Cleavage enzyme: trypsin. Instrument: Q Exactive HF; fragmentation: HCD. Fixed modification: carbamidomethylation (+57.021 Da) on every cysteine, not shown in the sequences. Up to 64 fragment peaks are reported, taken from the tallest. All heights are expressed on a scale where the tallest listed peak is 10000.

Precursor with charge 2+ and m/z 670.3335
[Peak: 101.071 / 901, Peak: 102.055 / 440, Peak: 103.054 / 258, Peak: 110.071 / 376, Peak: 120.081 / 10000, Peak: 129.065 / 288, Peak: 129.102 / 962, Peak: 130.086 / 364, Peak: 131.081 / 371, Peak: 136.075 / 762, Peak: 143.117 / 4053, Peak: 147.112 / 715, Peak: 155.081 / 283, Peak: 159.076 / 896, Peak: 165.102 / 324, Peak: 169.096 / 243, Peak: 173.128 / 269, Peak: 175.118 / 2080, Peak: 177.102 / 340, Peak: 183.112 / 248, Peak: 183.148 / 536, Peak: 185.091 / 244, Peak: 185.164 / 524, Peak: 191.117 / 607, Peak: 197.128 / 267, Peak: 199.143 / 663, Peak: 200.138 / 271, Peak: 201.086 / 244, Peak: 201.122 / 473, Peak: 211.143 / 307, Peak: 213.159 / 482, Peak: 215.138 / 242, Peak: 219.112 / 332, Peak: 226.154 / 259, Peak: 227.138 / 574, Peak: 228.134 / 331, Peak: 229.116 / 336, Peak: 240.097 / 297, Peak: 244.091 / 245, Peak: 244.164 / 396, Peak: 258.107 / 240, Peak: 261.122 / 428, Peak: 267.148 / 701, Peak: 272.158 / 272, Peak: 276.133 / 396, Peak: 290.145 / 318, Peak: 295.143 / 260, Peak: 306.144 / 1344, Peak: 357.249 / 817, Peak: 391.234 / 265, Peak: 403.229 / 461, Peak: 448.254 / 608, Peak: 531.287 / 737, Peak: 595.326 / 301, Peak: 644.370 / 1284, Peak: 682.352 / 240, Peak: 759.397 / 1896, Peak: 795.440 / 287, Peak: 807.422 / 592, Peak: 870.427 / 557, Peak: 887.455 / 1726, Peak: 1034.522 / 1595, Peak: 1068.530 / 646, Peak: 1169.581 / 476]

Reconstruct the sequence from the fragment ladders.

Charge 2+ and m/z 670.3335 put the neutral mass of the precursor at 1338.652 Da.

y series from the C-terminal end, starting value H2O + H+ (19.018):
y1 175.118: +156.100 = R
y2 290.145: +115.027 = maybe D
y3 403.229: +113.084 = L/I
y4 531.287: +128.058 = Q
y5 644.370: +113.083 = L/I
y6 759.397: +115.027 = D
y7 887.455: +128.058 = Q
y8 1034.522: +147.067 = F
Between the last y ion and the whole peptide (MH+): 305.14 = a gap that this step does not resolve

Start at 1.007 (a proton) and follow the b series from the N-terminus:
b2 159.076: +158.069 = a gap consistent with A + S, or G + T
b3 306.144: +147.068 = F

Reading, N- to C-terminus: {158.069}FFQDLQL{115.027}R (unresolved stretches are given as masses). I and L are not distinguished.

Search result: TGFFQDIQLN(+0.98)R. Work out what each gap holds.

158.069: TG, 158.069 by calculation
115.027: N(+0.98), 115.027 by calculation
Its calculated mass is 1338.657 Da, and the precursor gives 1338.652.

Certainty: almost certain, 99%
Marked peaks:
mz,ion
101.071,immonium Q
120.081,immonium F
131.081,a2+
159.076,b2+
175.118,y1+
201.122,int(DI-CO)
229.116,int(DI)
244.091,int(QD)
267.148,int(FF-CO)
276.133,int(FQ)
290.145,y2+
295.143,int(FF)
306.144,b3+
403.229,y3+
531.287,y4+
644.370,y5+
759.397,y6+
870.427,y7-NH3+
887.455,y7+
1034.522,y8+